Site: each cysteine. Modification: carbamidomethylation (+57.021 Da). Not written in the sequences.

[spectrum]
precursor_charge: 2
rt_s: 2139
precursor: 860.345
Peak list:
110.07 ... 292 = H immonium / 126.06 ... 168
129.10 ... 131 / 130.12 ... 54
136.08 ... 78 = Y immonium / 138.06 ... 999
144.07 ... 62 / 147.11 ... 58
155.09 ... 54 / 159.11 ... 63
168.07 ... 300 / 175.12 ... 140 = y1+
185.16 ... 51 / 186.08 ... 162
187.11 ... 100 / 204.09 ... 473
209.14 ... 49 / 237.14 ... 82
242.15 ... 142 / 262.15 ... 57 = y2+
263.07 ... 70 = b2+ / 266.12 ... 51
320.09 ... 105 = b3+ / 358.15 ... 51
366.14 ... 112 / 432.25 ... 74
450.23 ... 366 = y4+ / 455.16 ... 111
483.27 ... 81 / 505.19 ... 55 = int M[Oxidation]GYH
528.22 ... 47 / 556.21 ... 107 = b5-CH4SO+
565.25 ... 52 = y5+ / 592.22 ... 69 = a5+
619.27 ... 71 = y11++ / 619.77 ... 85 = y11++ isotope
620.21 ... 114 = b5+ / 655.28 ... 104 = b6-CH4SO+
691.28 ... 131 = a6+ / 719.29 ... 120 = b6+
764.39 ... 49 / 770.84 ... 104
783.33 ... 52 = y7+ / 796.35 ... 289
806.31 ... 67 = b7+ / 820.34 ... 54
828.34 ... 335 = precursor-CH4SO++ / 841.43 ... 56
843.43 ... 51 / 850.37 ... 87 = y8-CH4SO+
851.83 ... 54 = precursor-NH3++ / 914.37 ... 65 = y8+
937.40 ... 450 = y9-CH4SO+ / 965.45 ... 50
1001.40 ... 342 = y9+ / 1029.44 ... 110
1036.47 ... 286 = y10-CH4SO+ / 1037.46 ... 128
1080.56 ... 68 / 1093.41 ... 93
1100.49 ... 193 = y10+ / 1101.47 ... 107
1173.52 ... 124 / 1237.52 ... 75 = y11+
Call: DM[Oxidation]GYHVSMM[Oxidation]ADSTSR
Assignment confidence: 0.90
Close rivals: DM[Oxidation]GYHVSM[Oxidation]MADSTSR - 0.10
Modifications: oxidation on M2 and oxidation on M9; Calculated monoisotopic mass: 1718.6698 Da; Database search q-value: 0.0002; Species: Homo sapiens; Observed mass: 1718.675 Da

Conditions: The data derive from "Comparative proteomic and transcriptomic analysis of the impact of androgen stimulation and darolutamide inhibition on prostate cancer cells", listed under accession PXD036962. In terms of species, the sample is from Homo sapiens. Sample details: strain: VCaP; material: prostate cancer cell line. Digested with trypsin. How were the spectra acquired? On Q Exactive Plus, using HCD.